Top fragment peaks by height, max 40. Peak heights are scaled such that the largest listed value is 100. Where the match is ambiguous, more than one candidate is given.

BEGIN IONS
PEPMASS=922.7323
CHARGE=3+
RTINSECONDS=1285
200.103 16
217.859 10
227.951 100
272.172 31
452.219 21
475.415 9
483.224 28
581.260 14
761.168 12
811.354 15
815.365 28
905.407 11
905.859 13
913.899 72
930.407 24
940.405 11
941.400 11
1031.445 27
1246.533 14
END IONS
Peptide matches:
- AQEEPGQAEPPAADESQTDGNENEPR (confidence 0.90)
PTMs: none
Monoisotopic mass: 2765.1649 Da
Matched intensity: 67%
Bond coverage: 8 of 25
Protein: Na(+)/H(+) exchange regulatory cofactor NHE-RF (SLC9A3R1, A0A0P6JC50)
Position in protein: 113-138
Taxon: Heterocephalus glaber
Measured neutral mass: 2765.175 Da
Order not fixed by the main ion series: A1-Q2, E3-A8, P10-E15, S16-Q17, G20-E24, P25-R26
Peak assignments:
200.103 → b2
272.172 → y2
452.219 → int(PPAAD)
483.224 → int(PGQAE)
581.260 → int(PPAADE)
811.354 → b8
815.365 → y7
913.899 → y17++
930.407 → y8
940.405 → b9
941.400 → b9 isotope
1031.445 → y9
1246.533 → y11

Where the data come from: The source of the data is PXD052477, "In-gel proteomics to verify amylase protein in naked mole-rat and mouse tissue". Species listed for the study: Mus musculus and Heterocephalus glaber. The sample: extract: in-gel tryptic digest. Peptides were generated by digestion with trypsin. These are HCD spectra acquired on Orbitrap Exploris 480.